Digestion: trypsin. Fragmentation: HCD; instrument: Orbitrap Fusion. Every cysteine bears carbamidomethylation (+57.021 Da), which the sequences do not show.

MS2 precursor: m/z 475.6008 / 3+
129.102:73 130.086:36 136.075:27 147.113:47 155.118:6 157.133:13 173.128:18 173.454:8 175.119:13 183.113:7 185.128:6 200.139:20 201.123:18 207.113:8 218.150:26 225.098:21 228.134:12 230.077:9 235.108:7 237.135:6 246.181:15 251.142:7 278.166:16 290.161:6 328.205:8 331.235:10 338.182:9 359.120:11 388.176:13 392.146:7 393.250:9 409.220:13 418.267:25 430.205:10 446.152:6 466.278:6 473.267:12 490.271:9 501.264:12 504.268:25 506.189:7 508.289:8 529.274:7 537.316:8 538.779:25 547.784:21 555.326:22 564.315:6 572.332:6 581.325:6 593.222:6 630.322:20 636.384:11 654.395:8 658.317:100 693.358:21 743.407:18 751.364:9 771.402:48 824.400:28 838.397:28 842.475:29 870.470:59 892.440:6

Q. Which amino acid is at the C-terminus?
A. K, lysine.

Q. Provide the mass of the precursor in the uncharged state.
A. With 1.00728 as the proton mass, (m/z − 1.00728) × 3 = 1423.781 Da.

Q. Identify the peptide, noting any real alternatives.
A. SGERVEIVHSLAK (0.99)

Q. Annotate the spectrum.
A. y1-H2O at 129.10 | y1-NH3 at 130.09 | y1 at 147.11 | internal-LA-CO at 157.13 | internal-LA at 185.13 | y2-H2O at 200.14 | y2-NH3 at 201.12 | y2 at 218.15 | internal-HS at 225.10 | internal-VH at 237.14 | y5 2+ at 278.17 | y3 at 331.24 | internal-HSL at 338.18 | internal-HSLA at 409.22 | y4 at 418.27 | b4 at 430.21 | b9 2+ at 504.27 | b5 at 529.27 | y5-H2O at 537.32 | b10-H2O 2+ at 538.78 | b10 2+ at 547.78 | y5 at 555.33 | a6 at 630.32 | y6-H2O at 636.38 | y6 at 654.40 | b6 at 658.32 | a7 at 743.41 | b7 at 771.40 | a8 at 842.48 | b8 at 870.47

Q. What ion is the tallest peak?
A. That peak, m/z 658.317, is b6: the first 6 residues (SGERVE), charge 1+.

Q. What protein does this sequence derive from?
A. Aspartate--ammonia ligase (asnA, P58824), residues 65 to 77.